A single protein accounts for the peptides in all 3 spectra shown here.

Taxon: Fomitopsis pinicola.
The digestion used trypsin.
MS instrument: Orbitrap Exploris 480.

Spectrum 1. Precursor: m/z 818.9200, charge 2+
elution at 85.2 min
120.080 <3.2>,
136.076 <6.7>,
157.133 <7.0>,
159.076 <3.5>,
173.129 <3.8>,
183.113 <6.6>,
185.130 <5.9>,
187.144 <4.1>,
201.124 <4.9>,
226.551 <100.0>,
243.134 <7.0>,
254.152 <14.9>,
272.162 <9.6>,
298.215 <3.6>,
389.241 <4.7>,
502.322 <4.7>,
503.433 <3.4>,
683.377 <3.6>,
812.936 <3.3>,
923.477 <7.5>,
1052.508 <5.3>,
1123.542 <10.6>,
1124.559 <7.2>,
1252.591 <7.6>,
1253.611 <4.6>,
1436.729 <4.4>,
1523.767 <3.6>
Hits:
1. ISALEAEYEELLEK 99%
Peak identities: {"136.076": "imm. Y", "173.129": "a2", "183.113": "b2-H2O", "201.124": "b2", "254.152": "b3-H2O", "272.162": "b3", "389.241": "y3", "502.322": "y4", "923.477": "y7", "1052.508": "y8", "1123.542": "y9", "1252.591": "y10", "1436.729": "y12", "1523.767": "y13"}

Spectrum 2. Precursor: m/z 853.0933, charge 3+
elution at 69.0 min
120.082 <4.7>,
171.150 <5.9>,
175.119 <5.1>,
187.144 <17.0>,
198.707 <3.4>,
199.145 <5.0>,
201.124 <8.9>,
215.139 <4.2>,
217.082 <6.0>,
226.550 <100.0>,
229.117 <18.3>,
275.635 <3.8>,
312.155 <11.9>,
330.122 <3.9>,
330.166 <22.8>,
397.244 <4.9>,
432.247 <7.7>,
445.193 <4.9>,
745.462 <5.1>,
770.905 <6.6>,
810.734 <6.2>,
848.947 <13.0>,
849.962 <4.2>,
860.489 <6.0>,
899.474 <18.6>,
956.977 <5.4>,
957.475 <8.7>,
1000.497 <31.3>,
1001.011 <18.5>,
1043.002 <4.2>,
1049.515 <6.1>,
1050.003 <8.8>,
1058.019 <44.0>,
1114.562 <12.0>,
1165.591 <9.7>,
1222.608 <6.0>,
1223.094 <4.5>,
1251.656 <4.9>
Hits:
1. LDTIDSDTGVSTLTYDDITTVRR 99%
Peak identities: {"175.119": "y1", "187.144": "internal TI-CO", "201.124": "a2", "215.139": "internal TI", "217.082": "internal DT", "229.117": "b2", "312.155": "b3-H2O", "330.166": "b3", "445.193": "internal DTID", "745.462": "y6", "770.905": "y13²⁺", "848.947": "y15²⁺", "860.489": "y7", "899.474": "y16²⁺", "956.977": "y17²⁺", "957.475": "y17²⁺ M+1", "1000.497": "y18²⁺", "1049.515": "y19-NH3²⁺", "1058.019": "y19²⁺", "1114.562": "y20²⁺", "1222.608": "y22²⁺"}

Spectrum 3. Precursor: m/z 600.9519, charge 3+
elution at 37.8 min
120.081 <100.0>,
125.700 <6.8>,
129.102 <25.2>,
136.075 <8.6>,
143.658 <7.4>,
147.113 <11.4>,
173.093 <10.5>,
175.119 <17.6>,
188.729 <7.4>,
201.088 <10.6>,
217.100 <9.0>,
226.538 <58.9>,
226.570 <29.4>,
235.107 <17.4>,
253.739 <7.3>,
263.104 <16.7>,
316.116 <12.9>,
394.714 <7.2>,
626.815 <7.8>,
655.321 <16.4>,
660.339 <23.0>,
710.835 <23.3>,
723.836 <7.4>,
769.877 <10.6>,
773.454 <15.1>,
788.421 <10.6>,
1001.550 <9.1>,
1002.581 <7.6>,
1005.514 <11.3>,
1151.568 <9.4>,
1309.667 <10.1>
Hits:
1. FDTQGTFSEKDEQLR 99%
Peak identities: {"120.081": "imm. F", "175.119": "y1", "235.107": "a2", "263.104": "b2", "394.714": "y6²⁺", "626.815": "y10²⁺", "655.321": "y11²⁺", "660.339": "y5", "710.835": "y12-NH3²⁺", "769.877": "y13²⁺", "788.421": "y6", "1151.568": "y9"}

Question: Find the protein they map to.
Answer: Kinesin motor domain-containing protein (FOMPIDRAFT_1021204, S8FYL1, Fomitopsis schrenkii).

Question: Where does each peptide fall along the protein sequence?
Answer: FDTQGTFSEKDEQLR (575-589), LDTIDSDTGVSTLTYDDITTVRR (595-617), ISALEAEYEELLEK (654-667).

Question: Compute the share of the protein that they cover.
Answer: 5% coverage, from 52 of 969 residues.